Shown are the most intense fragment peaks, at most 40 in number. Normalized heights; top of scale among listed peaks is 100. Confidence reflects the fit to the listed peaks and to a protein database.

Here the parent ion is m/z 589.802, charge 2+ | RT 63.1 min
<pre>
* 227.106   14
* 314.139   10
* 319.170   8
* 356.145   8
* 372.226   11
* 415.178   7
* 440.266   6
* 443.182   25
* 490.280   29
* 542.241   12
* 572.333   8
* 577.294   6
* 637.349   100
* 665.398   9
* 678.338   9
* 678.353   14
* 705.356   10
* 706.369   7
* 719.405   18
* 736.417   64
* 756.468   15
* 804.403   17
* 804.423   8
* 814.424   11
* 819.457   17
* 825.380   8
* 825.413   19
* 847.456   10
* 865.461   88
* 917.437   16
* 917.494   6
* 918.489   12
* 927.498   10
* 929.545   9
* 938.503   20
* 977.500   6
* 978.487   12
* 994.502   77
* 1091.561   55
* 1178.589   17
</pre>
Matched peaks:
490.28: y4
637.35: y5 +F
736.42: y6 +V
865.46: y7 +E
994.50: y8 +E
1091.56: y9 +P
443.18: b4
542.24: b5 +V
847.46: y7-H2O
1178.59: prec
356.15: internal PEE
Candidates, best first:
* SPEEVFMAIR, probability 99%
PTMs: none | Chemical formula: C52H83N13O16S | Backbone bonds with an ion: 6 of 9 | Source protein: Neurofibromin (NF1, P21359) | Protein's organism: Homo sapiens | Precursor neutral mass: 1177.589 Da | Order not fixed by the main ion series: M7-R10

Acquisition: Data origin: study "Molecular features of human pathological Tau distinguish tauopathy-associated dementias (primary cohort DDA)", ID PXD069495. Organism of origin: Homo sapiens. Sample conditions: material: cerebral cortex; clinical group: chronic traumatic encephalopathy; extract: sarkosyl-insoluble fraction. Digestion was done with trypsin. The measurements were made on timsTOF Pro.